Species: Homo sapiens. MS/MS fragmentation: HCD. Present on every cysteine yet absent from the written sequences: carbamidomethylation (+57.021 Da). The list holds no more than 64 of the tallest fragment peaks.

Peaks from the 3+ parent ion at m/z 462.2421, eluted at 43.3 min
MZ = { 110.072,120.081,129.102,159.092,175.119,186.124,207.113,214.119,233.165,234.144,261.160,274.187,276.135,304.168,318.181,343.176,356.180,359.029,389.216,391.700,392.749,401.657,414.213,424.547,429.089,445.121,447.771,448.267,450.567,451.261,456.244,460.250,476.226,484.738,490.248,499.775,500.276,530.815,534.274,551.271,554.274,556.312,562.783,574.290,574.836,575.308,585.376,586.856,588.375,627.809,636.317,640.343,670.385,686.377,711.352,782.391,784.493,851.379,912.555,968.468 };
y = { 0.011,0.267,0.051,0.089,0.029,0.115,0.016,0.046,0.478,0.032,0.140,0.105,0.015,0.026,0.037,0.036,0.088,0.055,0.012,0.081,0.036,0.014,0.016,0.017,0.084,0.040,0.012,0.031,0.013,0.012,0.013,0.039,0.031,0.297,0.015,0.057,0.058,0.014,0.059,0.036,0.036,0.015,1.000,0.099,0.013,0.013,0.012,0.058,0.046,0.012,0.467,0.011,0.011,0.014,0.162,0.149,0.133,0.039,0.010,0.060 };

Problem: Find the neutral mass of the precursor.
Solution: M = (m/z − 1.00728) × 3 = 1383.704 Da.

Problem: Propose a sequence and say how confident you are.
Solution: LFGVWAHNGEVR, probability 99%

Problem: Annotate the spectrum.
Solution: y1 175.119, y2 274.187, y4 460.250, y5 574.290, y6 711.352, y6++ 356.180, y7 782.391, y7++ 391.700, y8 968.468, y8++ 484.738, y9++ 534.274, y10++ 562.783, y11++ 636.317, y11+++ 424.547, b2 261.160, b3 318.181, y8-NH3++ 476.226, y10-NH3++ 554.274, y11-NH3++ 627.809, a2 233.165, FGV internal 304.168, GVW internal 343.176, GVWA internal 414.213, FGVW internal 490.248, imm H 110.072, imm F 120.081, imm W 159.092